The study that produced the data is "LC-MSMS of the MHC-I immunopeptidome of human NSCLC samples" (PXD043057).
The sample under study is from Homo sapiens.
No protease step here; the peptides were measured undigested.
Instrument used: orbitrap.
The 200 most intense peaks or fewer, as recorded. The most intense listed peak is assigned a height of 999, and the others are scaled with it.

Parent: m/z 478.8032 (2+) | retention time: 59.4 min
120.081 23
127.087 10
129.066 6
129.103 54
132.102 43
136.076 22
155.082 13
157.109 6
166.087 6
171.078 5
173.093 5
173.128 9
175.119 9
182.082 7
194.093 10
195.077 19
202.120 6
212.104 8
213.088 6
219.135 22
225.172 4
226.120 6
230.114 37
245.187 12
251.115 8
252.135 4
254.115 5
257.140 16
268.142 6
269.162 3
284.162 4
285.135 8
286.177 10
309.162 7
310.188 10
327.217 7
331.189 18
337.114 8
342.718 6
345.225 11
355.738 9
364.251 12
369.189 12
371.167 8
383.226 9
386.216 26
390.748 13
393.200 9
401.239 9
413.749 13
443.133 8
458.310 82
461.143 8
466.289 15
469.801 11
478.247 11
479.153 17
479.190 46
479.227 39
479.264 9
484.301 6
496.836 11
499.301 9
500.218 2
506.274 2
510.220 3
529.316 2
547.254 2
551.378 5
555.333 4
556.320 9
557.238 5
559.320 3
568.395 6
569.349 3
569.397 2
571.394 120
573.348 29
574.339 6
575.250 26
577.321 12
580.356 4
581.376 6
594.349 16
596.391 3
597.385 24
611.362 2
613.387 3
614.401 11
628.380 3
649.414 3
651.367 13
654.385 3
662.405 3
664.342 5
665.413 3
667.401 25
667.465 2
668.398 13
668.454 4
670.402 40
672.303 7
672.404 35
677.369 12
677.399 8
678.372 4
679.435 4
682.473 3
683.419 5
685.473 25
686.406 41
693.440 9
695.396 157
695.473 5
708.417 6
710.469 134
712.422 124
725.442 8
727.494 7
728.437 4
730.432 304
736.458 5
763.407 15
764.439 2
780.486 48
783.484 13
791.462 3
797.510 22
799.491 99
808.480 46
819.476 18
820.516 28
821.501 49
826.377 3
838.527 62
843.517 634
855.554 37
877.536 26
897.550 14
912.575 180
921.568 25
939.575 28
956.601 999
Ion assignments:
mz,ion
132.102,y1
245.187,y2
458.310,y4
571.394,y5
727.494,y6
364.251,y6(2+)
855.554,y7
230.114,b2
386.216,b3
499.301,b4
556.320,b5
712.422,b6
710.469,y6-NH3
355.738,y6-NH3(2+)
838.527,y7-NH3
212.104,b2-H2O
213.088,b2-NH3
369.189,b3-NH3
695.396,b6-NH3
808.480,b7-NH3
202.120,a2
469.801,p-H2O(2+)
956.601,p
327.217,int(RLG)
Suggested sequence: TQRLGRII
Chance of being right: 99%
Calculated mass: 955.5927 Da
Explained intensity: 43%
Bond coverage: 7 of 7
Neutral mass: 955.592 Da
Order not shown by the fragments: none